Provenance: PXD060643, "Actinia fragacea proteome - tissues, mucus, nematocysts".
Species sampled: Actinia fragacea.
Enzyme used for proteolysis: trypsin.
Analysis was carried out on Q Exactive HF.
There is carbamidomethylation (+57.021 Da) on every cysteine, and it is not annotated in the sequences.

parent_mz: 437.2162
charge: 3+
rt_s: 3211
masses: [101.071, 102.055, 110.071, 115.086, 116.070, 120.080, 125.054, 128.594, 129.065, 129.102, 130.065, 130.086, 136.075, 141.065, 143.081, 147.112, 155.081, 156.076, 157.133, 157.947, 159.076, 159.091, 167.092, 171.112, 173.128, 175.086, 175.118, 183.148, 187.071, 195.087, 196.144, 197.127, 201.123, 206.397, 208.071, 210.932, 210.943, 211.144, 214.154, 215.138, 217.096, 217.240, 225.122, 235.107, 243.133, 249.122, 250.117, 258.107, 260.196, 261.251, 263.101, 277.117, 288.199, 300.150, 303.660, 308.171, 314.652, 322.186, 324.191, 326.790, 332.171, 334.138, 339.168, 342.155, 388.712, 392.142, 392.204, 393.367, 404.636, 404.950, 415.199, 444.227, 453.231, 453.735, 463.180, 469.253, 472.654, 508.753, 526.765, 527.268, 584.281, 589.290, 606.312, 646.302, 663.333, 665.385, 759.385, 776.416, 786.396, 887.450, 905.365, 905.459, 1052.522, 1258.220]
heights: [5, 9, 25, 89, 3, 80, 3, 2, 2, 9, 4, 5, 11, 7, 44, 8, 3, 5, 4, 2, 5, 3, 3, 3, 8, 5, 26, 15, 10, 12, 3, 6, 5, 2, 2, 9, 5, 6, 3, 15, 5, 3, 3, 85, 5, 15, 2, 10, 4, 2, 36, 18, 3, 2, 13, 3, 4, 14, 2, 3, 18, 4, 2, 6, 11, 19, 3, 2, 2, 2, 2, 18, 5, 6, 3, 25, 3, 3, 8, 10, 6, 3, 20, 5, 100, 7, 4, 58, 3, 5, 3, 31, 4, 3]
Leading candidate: AADFEIGHFFR
Confidence in the match: secure
Monoisotopic mass: 1308.6251 Da
Protein: Nucleosome assembly protein 1-like 1 (LOC116308635, A0A6P8J4J7)
Residues: 345-355
Precursor neutral mass: 1308.627 Da
Residues whose order the peaks leave open: none
Identified fragments: imm. E at 102.06, imm. H at 110.07, a2 at 115.09, imm. F at 120.08, b2 at 143.08, int. AD-CO at 159.08, int. GH-CO at 167.09, int. IG at 171.11, y1 at 175.12, int. AD at 187.07, int. GH at 195.09, int. EI-CO at 215.14, int. EI-H2O at 225.12, int. DF-CO at 235.11, int. EI at 243.13, int. FE-CO at 249.12, b3 at 258.11, int. DF at 263.10, int. FE at 277.12, y4++ at 303.66, int. IGH at 308.17, y2 at 322.19, y5++ at 332.17, int. ADF at 334.14, int. GHF at 342.16, y6++ at 388.71, int. DFE at 392.14, y7-H2O++ at 444.23, y7++ at 453.23, y7++ isotope at 453.74, int. ADFE at 463.18, y3 at 469.25, y8++ at 526.77, y8++ isotope at 527.27, y9++ at 584.28, y4-NH3 at 589.29, y4 at 606.31, y5-NH3 at 646.30, y5 at 663.33, y6-NH3 at 759.39, y6 at 776.42, y7-H2O at 887.45, y7 at 905.46, y8 at 1052.52